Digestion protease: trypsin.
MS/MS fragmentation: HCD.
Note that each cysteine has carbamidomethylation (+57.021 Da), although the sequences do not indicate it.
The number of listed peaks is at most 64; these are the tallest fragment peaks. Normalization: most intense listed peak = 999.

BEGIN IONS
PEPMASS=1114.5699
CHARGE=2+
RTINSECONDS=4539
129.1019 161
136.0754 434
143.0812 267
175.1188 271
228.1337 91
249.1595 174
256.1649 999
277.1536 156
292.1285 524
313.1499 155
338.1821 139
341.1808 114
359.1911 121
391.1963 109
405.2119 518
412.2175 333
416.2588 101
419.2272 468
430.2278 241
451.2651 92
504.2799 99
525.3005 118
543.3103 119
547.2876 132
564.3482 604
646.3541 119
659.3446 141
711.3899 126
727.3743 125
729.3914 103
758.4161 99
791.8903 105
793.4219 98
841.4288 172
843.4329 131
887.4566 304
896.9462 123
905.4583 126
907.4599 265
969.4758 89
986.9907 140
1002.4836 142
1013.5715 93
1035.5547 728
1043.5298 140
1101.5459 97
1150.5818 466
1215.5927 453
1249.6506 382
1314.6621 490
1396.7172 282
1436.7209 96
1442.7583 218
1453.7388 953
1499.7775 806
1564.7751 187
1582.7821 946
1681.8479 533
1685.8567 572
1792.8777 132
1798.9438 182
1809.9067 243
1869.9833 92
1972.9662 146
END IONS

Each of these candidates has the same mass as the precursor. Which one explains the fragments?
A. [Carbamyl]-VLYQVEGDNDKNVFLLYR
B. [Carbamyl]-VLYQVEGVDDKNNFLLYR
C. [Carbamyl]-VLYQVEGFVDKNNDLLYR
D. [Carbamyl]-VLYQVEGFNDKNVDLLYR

[Carbamyl]-VLYQVEGFVDKNNDLLYR, labeled C.

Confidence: 0.99
Ion assignments:
y1	175.1188
y2	338.1821
y3	451.2651
y4	564.3482
y6	793.4219
y7	907.4599
y8	1035.5547
y9	1150.5818
y10	1249.6506
y11	1396.7172
y12	1453.7388
y12++	727.3743
y13	1582.7821
y13++	791.8903
y14	1681.8479
y14++	841.4288
y15	1809.9067
y15++	905.4583
y16	1972.9662
y16++	986.9907
y17++	1043.5298
b1	143.0812
b2	256.1649
b3	419.2272
b4	547.2876
b5	646.3541
y12-NH3	1436.7209
y13-H2O	1564.7751
y15-NH3	1792.8777
y15-NH3++	896.9462
internal-QV	228.1337
internal-LY-CO	249.1595
internal-LY	277.1536
internal-YQ	292.1285
internal-YQV	391.1963
internal-LYQ	405.2119
internal-LYQV	504.2799
imm. Y	136.0754